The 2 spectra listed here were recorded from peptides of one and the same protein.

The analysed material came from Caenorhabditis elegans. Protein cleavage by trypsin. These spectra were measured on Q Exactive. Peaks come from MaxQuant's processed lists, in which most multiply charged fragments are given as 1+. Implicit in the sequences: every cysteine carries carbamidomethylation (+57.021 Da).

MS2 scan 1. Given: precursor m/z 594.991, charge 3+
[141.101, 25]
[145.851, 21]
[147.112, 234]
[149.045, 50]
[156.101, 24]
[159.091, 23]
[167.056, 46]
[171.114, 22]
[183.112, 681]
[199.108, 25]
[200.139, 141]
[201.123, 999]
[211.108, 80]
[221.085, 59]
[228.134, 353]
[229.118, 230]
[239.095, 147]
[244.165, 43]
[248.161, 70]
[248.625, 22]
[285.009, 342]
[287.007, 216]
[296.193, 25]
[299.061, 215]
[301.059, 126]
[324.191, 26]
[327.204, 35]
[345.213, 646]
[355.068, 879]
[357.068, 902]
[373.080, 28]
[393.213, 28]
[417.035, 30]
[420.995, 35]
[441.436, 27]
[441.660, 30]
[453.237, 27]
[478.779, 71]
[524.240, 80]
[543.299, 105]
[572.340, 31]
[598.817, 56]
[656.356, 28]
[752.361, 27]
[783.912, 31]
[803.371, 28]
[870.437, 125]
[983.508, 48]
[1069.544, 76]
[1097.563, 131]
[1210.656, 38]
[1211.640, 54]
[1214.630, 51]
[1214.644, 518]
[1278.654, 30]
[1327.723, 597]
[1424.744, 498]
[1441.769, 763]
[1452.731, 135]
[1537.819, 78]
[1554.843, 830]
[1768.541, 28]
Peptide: EVLNLEEIRDNLPTK
How sure: very high
Lower-ranked matches: n/a
Fragment annotation: y1 = 147.112, y2 = 248.161, y3 = 345.213, y5 = 572.340, y8^2 = 478.779, y9^2 = 543.299, y10 = 1214.644, y11 = 1327.723, y12 = 1441.769, y13 = 1554.843, b2 = 229.118, b10 = 1211.640, y3-H2O = 327.204, y10-H2O^2 = 598.817, y12-NH3 = 1424.744, y13-NH3 = 1537.819, b2-H2O = 211.108, b3-H2O = 324.191, a2 = 201.123, int(PT-CO) = 171.114, int(PT) = 199.108, int(LN-CO) = 200.139, int(LN) = 228.134

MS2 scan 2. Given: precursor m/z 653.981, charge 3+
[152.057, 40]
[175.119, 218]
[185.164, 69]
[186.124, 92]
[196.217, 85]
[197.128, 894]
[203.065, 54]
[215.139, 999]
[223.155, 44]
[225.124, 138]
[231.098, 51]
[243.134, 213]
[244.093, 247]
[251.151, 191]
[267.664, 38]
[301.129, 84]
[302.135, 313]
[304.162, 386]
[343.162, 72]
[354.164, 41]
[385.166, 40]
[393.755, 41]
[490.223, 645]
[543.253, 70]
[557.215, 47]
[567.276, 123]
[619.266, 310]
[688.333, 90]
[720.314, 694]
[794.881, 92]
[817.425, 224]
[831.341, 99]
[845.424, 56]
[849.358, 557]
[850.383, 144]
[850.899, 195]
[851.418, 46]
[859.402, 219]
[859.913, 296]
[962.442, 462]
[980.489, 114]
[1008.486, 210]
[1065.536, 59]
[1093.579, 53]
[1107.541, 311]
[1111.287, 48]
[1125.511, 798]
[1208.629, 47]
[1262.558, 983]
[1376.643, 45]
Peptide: EIENVLHYLETEGEER
How sure: very high
Lower-ranked matches: n/a
Fragment annotation: y1 = 175.119, y2 = 304.162, y4 = 490.223, y5 = 619.266, y6 = 720.314, y7 = 849.358, y8 = 962.442, y9 = 1125.511, y10 = 1262.558, y11^2 = 688.333, y13^2 = 794.881, y14^2 = 859.402, b2 = 243.134, y5-H2O^2 = 301.129, y7-H2O = 831.341, y14-H2O^2 = 850.383, y14-NH3^2 = 850.899, b2-H2O = 225.124, b3-H2O = 354.164, b5-H2O = 567.276, b7-H2O = 817.425, b8-H2O = 980.489, b9-H2O = 1093.579, a2 = 215.139, int(LH-CO) = 223.155, int(ET) = 231.098, int(EN) = 244.093, int(LH) = 251.151, int(ENV) = 343.162, int(HYLE) = 543.253

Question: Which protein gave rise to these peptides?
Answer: Laminin-like protein lam-2 (lam-2, Q18823).